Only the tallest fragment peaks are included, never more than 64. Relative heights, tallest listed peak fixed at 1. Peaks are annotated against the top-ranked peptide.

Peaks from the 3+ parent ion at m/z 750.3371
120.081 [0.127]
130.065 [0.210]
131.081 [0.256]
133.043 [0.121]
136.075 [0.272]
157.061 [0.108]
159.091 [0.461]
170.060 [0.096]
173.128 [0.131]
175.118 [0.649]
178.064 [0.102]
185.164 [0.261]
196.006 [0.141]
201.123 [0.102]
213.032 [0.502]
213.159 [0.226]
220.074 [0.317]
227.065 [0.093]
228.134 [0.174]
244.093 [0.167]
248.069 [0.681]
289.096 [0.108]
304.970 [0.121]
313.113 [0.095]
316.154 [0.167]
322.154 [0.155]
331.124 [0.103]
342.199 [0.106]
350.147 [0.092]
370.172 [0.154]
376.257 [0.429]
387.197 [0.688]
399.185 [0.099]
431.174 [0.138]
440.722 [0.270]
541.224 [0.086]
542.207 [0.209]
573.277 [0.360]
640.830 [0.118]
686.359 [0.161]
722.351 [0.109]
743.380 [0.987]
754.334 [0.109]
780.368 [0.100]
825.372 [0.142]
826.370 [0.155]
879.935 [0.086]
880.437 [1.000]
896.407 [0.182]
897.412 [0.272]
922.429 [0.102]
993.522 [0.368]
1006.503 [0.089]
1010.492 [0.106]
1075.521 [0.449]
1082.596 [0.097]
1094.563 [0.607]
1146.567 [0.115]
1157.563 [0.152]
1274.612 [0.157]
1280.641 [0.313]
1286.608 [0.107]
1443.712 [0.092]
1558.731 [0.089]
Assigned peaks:
y(1) +R: 175.12
y(3) +PD: 387.20
y(4) +W: 573.28
y(5) +L: 686.36
y(6) +G: 743.38
y(7) +H: 880.44
y(7)(2+): 440.72
y(8) +I: 993.52
y(9) +T: 1094.56
y(10) +W: 1280.64
y(10)(2+): 640.83
y(11) +Y: 1443.71
y(11)(2+): 722.35
y(12) +D: 1558.73
y(14)(2+) +SL: 879.94
b(2) +SC(cam): 248.07
y(3)-NH3: 370.17
a(2): 220.07
int. SL-CO: 173.13
int. SL: 201.12
int. QD: 244.09
int. C(cam)Q: 289.10
int. QDS-H2O: 313.11
int. YW-CO: 322.15
int. QDS: 331.12
int. YW: 350.15
int. DSLD: 431.17
imm. C(cam): 133.04
imm. Y: 136.08
imm. W: 159.09
Peptide call: SC(cam)QDSLDYWTIHGLWPDR, high, 99%
Modified residues: carbamidomethylation on C2; Elemental formula: C100H141N27O31S; Cleavages seen: 13 of 17; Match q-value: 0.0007; Taxon: Mus musculus; Neutral mass: 2247.989 Da; Specificity: one end was not made by the enzyme; Order not fixed by the main ion series: S1-C2, Q3-D4, S5-L6, P16-D17

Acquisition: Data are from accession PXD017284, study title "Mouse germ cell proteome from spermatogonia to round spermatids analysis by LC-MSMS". The sample is from Mus musculus. Sample conditions: material: male germ cells; fraction: fraction 3. The peptides come from proteins digested with trypsin. How were the spectra acquired? On Q Exactive HF, using HCD.